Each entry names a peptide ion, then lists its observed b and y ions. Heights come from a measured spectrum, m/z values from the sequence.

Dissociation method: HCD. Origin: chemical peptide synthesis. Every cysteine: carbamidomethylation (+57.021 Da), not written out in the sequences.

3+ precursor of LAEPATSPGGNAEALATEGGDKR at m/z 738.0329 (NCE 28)
175.1190 4 y1
185.1284 43 b2
266.6455 1 y5 2+
303.2139 17 y2
314.1711 16 b3
381.6907 2 y7 2+
411.2238 1 b4
417.2092 3 y8 2+
473.7513 1 y9 2+
475.2623 1 y4
482.2609 3 b5
509.2698 1 y10 2+
532.2838 8 y5
573.7911 1 y11 2+
583.3086 4 b6
609.3097 1 y12 2+
661.3264 6 y6
666.3311 3 y13 2+
670.3406 5 b7
694.8419 3 y14 2+
723.3526 7 y15 2+
762.3741 9 y7
771.8790 100 y16 2+
815.3950 40 y17 2+
833.4112 11 y8
865.9188 28 y18 2+
901.4374 12 y19 2+
946.4952 5 y9
949.9637 77 y20 2+
1014.4850 4 y21 2+
1017.5323 4 y10
1050.0037 2 y22 2+
1146.5750 2 y11
1266.5961 2 b14
1542.7507 2 y16

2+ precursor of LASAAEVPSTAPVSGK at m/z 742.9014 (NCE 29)
147.1128 7 y1
185.1284 8 b2
204.1343 4 y2
272.1605 6 b3
291.1663 3 y3
343.1976 4 b4
414.2347 4 b5
422.2322 2 y9 2+
487.2875 25 y5
543.2773 9 b6
558.3246 3 y6
642.3457 8 b7
659.3723 3 y7
686.3594 3 y15 2+
746.4043 3 y8
843.4570 100 y9
942.5255 16 y10
1071.5681 11 y11
1142.6052 8 y12
1300.6743 3 y14

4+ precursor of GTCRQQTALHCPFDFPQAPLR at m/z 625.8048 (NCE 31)
159.0764 3 b2
175.1190 12 y1
193.1315 4 y3 2+
288.2030 2 y2
341.2057 56 y6 2+
366.1663 1 b6 2+
385.1892 1 b10 3+
385.2558 31 y3
414.7400 2 y7 2+
416.6902 1 b7 2+
452.2087 1 b8 2+
456.2929 48 y4
475.2082 2 b4
508.7507 1 b9 2+
533.2697 1 y13 3+
577.2802 14 b10 2+
584.3515 47 y5
594.3140 2 y10 2+
603.2668 1 b5
657.2955 34 b11 2+
681.4042 63 y6
705.8219 3 b12 2+
731.3253 3 b6
779.3561 7 b13 2+
799.4008 5 y13 2+
836.8696 100 b14 2+
903.4101 6 b8
910.4038 31 b15 2+
943.4996 3 y8
1016.4942 13 b9
1022.9595 1 b17 2+
1090.5680 1 y9
1153.5531 11 b10
1187.6207 2 y10
1313.5837 4 b11

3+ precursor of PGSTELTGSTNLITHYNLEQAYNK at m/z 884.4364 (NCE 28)
147.1128 32 y1
155.0815 30 b2
242.1135 27 b3
261.1557 43 y2
472.2038 38 b5
495.2562 25 y4
585.2878 38 b6
623.3148 13 y5
640.3069 25 y10 2+
686.3356 15 b7
690.8307 17 y11 2+
983.4869 72 y17 2+
1034.0107 89 y18 2+
1090.5527 74 y19 2+
1142.5476 21 y9
1158.5637 22 b12
1205.5979 100 y21 2+
1279.6066 23 y10
1380.6543 27 y11

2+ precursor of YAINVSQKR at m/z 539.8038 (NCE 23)
175.1190 8 y1
235.1077 52 b2
303.2139 4 y2
348.1918 13 b3
366.2116 15 y6 2+
422.7536 100 y7 2+
431.2725 5 y3
458.2722 38 y8 2+
462.2347 10 b4
518.3045 52 y4
561.3031 11 b5
617.3729 25 y5
648.3351 1 b6
731.4158 66 y6
776.3937 1 b7
844.4999 29 y7
904.4887 2 b8
915.5370 4 y8